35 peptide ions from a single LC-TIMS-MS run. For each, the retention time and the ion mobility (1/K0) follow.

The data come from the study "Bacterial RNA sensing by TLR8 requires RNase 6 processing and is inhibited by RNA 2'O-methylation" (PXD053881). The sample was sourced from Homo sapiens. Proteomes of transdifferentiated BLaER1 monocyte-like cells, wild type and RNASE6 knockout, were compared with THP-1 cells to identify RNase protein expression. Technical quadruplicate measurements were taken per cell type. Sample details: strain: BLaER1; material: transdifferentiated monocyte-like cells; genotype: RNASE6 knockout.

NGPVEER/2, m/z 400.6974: 16.3 min, 1/K0 0.738
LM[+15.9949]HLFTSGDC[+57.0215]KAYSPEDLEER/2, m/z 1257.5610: 88.7 min, 1/K0 1.255
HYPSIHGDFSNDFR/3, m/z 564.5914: 39.6 min, 1/K0 0.828
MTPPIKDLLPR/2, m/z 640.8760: 58.8 min, 1/K0 0.972
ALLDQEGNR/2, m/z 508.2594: 15.3 min, 1/K0 0.823
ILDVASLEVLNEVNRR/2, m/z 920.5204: 76.1 min, 1/K0 1.182
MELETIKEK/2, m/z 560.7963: 18.9 min, 1/K0 0.910
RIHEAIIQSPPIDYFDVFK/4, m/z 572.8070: 79.7 min, 1/K0 0.890
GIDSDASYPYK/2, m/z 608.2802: 26.3 min, 1/K0 0.906
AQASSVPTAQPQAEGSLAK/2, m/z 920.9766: 27.0 min, 1/K0 1.106
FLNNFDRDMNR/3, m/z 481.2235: 36.6 min, 1/K0 0.746
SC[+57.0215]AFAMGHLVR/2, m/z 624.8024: 37.0 min, 1/K0 0.975
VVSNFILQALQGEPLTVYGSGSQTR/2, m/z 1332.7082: 90.1 min, 1/K0 1.359
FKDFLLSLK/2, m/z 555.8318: 65.7 min, 1/K0 0.903
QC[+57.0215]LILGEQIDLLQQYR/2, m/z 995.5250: 84.6 min, 1/K0 1.183
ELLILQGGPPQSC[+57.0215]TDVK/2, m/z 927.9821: 64.9 min, 1/K0 1.118
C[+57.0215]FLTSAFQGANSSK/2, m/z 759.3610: 55.9 min, 1/K0 0.991
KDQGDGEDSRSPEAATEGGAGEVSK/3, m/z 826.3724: 10.5 min, 1/K0 0.931
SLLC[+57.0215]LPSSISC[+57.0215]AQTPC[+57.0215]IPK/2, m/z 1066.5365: 77.5 min, 1/K0 1.191
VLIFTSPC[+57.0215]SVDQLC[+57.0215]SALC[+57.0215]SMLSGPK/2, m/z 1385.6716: 95.1 min, 1/K0 1.386
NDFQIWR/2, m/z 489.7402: 53.2 min, 1/K0 0.789
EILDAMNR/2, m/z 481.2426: 32.3 min, 1/K0 0.800
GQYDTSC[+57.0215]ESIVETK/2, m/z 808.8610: 29.8 min, 1/K0 1.022
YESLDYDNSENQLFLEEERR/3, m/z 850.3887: 62.7 min, 1/K0 0.951
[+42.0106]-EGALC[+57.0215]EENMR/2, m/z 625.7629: 27.0 min, 1/K0 0.927
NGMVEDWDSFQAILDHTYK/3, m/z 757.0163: 86.6 min, 1/K0 0.991
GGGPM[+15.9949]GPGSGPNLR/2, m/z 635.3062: 14.7 min, 1/K0 0.916
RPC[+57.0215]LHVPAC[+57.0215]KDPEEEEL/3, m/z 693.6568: 35.9 min, 1/K0 0.866
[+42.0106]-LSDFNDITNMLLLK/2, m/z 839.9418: 94.4 min, 1/K0 1.070
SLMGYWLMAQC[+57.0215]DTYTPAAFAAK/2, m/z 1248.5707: 88.7 min, 1/K0 1.313
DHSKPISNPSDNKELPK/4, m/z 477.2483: 9.9 min, 1/K0 0.829
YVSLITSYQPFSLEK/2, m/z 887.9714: 80.5 min, 1/K0 1.085
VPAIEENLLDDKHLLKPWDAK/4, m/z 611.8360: 72.4 min, 1/K0 0.872
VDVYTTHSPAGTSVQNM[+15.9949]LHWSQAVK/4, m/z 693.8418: 52.8 min, 1/K0 0.896
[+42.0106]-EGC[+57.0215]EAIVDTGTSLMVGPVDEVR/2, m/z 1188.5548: 83.4 min, 1/K0 1.253